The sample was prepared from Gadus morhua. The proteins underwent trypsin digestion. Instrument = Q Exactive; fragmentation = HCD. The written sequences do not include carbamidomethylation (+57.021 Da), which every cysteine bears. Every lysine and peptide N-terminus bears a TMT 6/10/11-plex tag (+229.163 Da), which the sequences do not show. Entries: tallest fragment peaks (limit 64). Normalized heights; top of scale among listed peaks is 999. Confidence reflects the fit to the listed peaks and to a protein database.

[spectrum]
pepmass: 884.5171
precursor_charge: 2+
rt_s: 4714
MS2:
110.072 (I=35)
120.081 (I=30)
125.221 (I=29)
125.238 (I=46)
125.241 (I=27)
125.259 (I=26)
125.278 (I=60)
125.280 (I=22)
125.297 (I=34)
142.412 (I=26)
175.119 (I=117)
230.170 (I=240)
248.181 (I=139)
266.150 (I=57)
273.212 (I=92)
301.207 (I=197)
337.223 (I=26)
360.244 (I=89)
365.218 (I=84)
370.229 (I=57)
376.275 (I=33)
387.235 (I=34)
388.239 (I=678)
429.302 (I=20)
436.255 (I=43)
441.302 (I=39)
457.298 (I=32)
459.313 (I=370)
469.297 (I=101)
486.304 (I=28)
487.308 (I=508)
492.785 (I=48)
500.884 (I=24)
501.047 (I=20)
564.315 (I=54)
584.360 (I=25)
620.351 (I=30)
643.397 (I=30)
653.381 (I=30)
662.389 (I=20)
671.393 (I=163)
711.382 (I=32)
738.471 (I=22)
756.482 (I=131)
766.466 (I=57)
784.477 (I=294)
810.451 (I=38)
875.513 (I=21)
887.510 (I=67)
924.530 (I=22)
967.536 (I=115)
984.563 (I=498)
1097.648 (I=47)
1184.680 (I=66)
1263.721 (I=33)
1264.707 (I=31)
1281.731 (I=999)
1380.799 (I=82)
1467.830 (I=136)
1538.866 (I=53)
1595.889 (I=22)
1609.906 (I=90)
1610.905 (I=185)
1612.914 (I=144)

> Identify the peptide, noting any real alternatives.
{"ASVPSLPPAVAQFVR": 0.99}

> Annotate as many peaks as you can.
1281.731  y12
388.239  b2
487.308  b3
984.563  y9
459.313  a3
784.477  b6
230.170  tag ion
301.207  b1
671.393  b5
1467.830  y14
756.482  a6
175.119  y1
967.536  y9-NH3
469.297  b3-H2O
273.212  a1
360.244  a2
365.218  internal PPAV
1380.799  y13
887.510  y8
1184.680  y11
766.466  b6-H2O
370.229  b2-H2O
266.150  internal PPA
564.315  internal PPAVAQ
492.785  y9^2+
1097.648  y10
436.255  internal PPAVA
1263.721  y12-H2O
1264.707  y12-NH3
620.351  y5
120.081  immonium F
643.397  a5
653.381  b5-H2O
584.360  b4
875.513  parent-H2O^2+

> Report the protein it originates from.
phosphoenolpyruvate carboxykinase (GTP) (A0A8C5AM35), residues 31 to 45; number of other genes with the same peptide: 2.

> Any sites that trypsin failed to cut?
No missed sites.

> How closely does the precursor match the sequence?
The error is -2.8 ppm relative to the theoretical m/z of 884.5196.